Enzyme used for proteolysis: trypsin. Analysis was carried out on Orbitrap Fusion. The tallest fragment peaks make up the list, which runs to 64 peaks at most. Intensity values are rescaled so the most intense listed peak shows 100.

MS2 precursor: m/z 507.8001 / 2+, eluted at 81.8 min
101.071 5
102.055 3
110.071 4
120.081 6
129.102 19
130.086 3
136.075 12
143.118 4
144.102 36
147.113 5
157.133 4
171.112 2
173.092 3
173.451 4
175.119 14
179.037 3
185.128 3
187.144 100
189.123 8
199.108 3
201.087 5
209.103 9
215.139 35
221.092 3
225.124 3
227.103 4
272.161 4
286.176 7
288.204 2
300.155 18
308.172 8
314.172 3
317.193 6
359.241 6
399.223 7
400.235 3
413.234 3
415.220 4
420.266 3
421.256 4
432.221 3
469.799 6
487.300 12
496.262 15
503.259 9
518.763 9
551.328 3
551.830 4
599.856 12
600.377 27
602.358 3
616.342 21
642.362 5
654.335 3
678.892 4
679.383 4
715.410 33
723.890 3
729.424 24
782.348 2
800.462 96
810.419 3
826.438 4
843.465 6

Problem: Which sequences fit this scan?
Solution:
1. TLAELQAIR (99%)

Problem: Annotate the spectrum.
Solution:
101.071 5 Imm-Q
102.055 3 Imm-E
110.071 4 ?
120.081 6 ?
129.102 19 ?
130.086 3 ?
136.075 12 ?
143.118 4 ?
144.102 36 ?
147.113 5 ?
157.133 4 internal-LA-CO
171.112 2 ?
173.092 3 internal-AE-CO
173.451 4 ?
175.119 14 y(1)
179.037 3 ?
185.128 3 internal-LA
187.144 100 a(2)
189.123 8 ?
199.108 3 ?
201.087 5 internal-AE
209.103 9 ?
215.139 35 b(2)
221.092 3 ?
225.124 3 ?
227.103 4 ?
272.161 4 ?
286.176 7 b(3)
288.204 2 y(2)
300.155 18 ?
308.172 8 ?
314.172 3 internal-LAE
317.193 6 ?
359.241 6 y(3)
399.223 7 ?
400.235 3 ?
413.234 3 ?
415.220 4 b(4)
420.266 3 ?
421.256 4 ?
432.221 3 ?
469.799 6 ?
487.300 12 y(4)
496.262 15 ?
503.259 9 ?
518.763 9 ?
551.328 3 ?
551.830 4 ?
599.856 12 ?
600.377 27 y(5)
602.358 3 ?
616.342 21 ?
642.362 5 ?
654.335 3 ?
678.892 4 ?
679.383 4 ?
715.410 33 ?
723.890 3 ?
729.424 24 y(6)
782.348 2 ?
800.462 96 y(7)
810.419 3 ?
826.438 4 ?
843.465 6 ?

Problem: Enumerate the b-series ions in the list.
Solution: b2, b3 and b4.

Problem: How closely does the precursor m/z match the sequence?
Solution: With a calculated m/z of 507.8007, the error comes to -1.3 ppm.

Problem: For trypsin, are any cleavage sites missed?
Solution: No.